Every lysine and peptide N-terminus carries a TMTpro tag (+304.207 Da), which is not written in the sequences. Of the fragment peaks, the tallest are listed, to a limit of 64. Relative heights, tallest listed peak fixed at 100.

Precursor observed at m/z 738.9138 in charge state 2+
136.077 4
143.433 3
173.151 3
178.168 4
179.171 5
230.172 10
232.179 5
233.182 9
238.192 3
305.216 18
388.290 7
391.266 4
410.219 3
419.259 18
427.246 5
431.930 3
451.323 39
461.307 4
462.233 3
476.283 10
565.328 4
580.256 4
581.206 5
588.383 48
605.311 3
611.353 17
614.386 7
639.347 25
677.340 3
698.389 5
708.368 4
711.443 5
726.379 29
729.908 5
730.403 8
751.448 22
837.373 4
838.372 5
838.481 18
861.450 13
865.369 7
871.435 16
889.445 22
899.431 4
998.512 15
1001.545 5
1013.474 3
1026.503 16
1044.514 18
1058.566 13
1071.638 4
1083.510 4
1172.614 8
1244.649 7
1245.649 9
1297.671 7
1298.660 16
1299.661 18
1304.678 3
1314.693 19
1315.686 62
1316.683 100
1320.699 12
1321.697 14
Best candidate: NGYSYHK, 99%
PTMs: only the fixed ones; Monoisotopic mass: 1475.8018 Da; Mass error: +7.6 ppm; Bonds covered: 6 of 6; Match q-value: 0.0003; Protein match: Contactin-1 (Cntn1, P12960); Protein positions: 367-373; Organism: Mus musculus
Ions assigned:
136.077 4 Imm-Y
143.433 3 ?
173.151 3 ?
178.168 4 ?
179.171 5 ?
230.172 10 ?
232.179 5 ?
233.182 9 ?
238.192 3 ?
305.216 18 cleaved tag
388.290 7 ?
391.266 4 a1+
410.219 3 ?
419.259 18 b1+
427.246 5 ?
431.930 3 ?
451.323 39 y1+
461.307 4 ?
462.233 3 ?
476.283 10 b2+
565.328 4 ?
580.256 4 ?
581.206 5 ?
588.383 48 y2+
605.311 3 ?
611.353 17 a3+
614.386 7 ?
639.347 25 b3+
677.340 3 ?
698.389 5 a4+
708.368 4 b4-H2O+
711.443 5 ?
726.379 29 b4+
729.908 5 prec-H2O++
730.403 8 prec-NH3++
751.448 22 y3+
837.373 4 ?
838.372 5 ?
838.481 18 y4+
861.450 13 a5+
865.369 7 ?
871.435 16 b5-H2O+
889.445 22 b5+
899.431 4 ?
998.512 15 a6+
1001.545 5 y5+
1013.474 3 ?
1026.503 16 b6+
1044.514 18 ?
1058.566 13 y6+
1071.638 4 ?
1083.510 4 ?
1172.614 8 ?
1244.649 7 ?
1245.649 9 ?
1297.671 7 ?
1298.660 16 ?
1299.661 18 ?
1304.678 3 ?
1314.693 19 ?
1315.686 62 ?
1316.683 100 ?
1320.699 12 ?
1321.697 14 ?

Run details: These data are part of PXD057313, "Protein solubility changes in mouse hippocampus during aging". The sample originates from Mus musculus. Recorded for this sample: run type: fraction series; material: hippocampus; fraction: 1. The proteins underwent trypsin digestion. Instrument used: Orbitrap Exploris 480. Fragmentation used: HCD.